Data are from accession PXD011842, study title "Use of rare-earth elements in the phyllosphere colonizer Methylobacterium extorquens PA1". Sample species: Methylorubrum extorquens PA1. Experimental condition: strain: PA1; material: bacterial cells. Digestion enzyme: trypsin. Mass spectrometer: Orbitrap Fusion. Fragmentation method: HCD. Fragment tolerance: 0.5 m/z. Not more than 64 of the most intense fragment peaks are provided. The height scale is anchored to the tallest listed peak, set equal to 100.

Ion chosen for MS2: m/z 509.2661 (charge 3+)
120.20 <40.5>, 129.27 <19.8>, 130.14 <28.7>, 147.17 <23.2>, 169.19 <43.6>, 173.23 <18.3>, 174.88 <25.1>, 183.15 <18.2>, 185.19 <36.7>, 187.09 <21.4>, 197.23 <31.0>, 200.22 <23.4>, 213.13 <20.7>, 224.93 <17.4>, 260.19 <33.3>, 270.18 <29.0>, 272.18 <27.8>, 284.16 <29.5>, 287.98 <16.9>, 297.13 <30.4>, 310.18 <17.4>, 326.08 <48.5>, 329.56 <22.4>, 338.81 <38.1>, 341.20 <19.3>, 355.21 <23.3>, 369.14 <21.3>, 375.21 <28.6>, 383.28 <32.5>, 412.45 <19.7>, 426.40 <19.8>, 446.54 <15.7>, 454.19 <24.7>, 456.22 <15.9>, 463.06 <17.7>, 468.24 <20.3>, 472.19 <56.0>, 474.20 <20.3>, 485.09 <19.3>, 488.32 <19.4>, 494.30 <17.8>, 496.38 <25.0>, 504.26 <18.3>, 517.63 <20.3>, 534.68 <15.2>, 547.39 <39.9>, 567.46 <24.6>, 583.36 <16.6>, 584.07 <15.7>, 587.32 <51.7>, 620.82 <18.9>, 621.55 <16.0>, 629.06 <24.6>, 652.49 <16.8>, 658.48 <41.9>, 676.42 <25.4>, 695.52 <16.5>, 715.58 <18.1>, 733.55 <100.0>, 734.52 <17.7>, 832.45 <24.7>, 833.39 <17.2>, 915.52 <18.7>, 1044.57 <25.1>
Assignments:
* 173.23 = b2
* 272.18 = y2
* 355.21 = a4
* 383.28 = b4
* 454.19 = y4-H2O or a5
* 472.19 = y4
* 583.36 = a6
* 587.32 = y5
* 620.82 = y12(2+)
* 658.48 = y6
* 676.42 = b14(2+)
* 915.52 = y9
* 1044.57 = y10
Ranked matches:
1. DGIPVESGLADSLPR, probability 0.99
Molecular formula: C65H108N18O24
Bonds covered: 10 of 14
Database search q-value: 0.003
Observed mass: 1524.776 Da